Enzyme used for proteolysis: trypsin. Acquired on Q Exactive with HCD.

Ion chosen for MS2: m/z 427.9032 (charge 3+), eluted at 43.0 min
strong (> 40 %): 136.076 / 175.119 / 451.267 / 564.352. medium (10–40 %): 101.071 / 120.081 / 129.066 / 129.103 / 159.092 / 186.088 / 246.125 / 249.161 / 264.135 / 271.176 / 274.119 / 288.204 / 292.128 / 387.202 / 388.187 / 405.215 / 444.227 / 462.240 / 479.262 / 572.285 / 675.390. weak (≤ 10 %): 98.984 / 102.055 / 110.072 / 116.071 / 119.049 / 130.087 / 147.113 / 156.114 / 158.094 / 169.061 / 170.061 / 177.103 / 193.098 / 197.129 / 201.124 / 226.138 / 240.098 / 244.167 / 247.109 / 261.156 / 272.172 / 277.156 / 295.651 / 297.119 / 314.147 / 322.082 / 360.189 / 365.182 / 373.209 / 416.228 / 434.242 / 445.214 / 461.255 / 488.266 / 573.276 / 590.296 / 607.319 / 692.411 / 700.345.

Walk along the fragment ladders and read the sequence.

The precursor m/z of 427.9032 at charge 3+ translates to a neutral mass of 1280.688 Da.

y-ion series, C-terminus onward, starting at 19.018 (water plus a proton):
y1 175.119: +156.101 = R
y2 288.204: +113.085 = L/I
y3 451.267: +163.063 = Y
y4 564.352: +113.085 = L/I
y5 692.411: +128.059 = Q
Between the last y ion and the whole peptide (MH+): 589.28 = a gap, left open

From a start of one proton (1.007), the b ions read from the N-terminal end:
b2 292.128: +291.121 = a gap that fits Q + Y (order open)
b3 405.215: +113.087 = L/I
b4 462.240: +57.025 = G
b5 590.296: +128.056 = Q

What the steps support is <291.121>LGQQLYLR; they leave the rest open. Read L as L or I.

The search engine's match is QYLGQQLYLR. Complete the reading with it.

291.121 = QY (calculated 291.122)
The whole peptide comes to 1280.688 Da, against 1280.688 measured.

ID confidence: near certain, 99%
Ion assignments: 101.071 is a1; 136.076 is immonium Y; 158.094 is y1-NH3; 175.119 is y1; 186.088 is internal GQ; 226.138 is y3 2+; 249.161 is internal YL-CO; 264.135 is a2; 271.176 is y2-NH3; 274.119 is b2-H2O; 277.156 is internal YL; 288.204 is y2; 292.128 is b2; 314.147 is internal GQQ; 387.202 is b3-H2O; 388.187 is b3-NH3; 405.215 is b3; 434.242 is y3-NH3; 444.227 is b4-H2O; 445.214 is b4-NH3; 451.267 is y3; 462.240 is b4; 564.352 is y4; 572.285 is b5-H2O; 590.296 is b5; 675.390 is y5-NH3; 692.411 is y5; 700.345 is b6-H2O